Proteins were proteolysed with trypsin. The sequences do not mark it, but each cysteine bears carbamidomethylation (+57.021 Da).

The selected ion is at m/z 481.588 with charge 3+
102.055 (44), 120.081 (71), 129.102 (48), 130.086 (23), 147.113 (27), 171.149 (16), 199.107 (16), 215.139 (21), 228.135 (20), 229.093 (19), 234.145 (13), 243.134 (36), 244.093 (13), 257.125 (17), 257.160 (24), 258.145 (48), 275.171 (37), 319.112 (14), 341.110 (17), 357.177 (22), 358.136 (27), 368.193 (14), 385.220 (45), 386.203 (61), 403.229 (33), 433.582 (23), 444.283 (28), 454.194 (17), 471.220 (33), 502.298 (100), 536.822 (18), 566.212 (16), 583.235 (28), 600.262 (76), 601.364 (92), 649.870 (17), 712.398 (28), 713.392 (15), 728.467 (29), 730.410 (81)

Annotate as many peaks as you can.
y1 147.11
y2 275.17
y3 403.23
y4 502.30
y5 601.36
y6 730.41
b2 243.13
b3 357.18
b4 471.22
b5 600.26
y1-H2O 129.10
y1-NH3 130.09
y2-H2O 257.16
y2-NH3 258.15
y3-H2O 385.22
y3-NH3 386.20
y6-H2O 712.40
b4-NH3 454.19
b5-NH3 583.24
a2 215.14
VQ internal 228.14
NN internal 229.09
EN internal 244.09
QQ internal 257.13
ENN internal 358.14
imm. E 102.06

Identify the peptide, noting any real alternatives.
LENNELEVVQQK
Probability: 99%

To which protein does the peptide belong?
ATP F0F1 synthase subunit delta (DD751_05700, A0A496H3X2, Helicobacter pylori), residues 118 to 129.

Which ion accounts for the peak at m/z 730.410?
It is y6 at m/z 730.410: the last 6 residues (EVVQQK), charge 1+.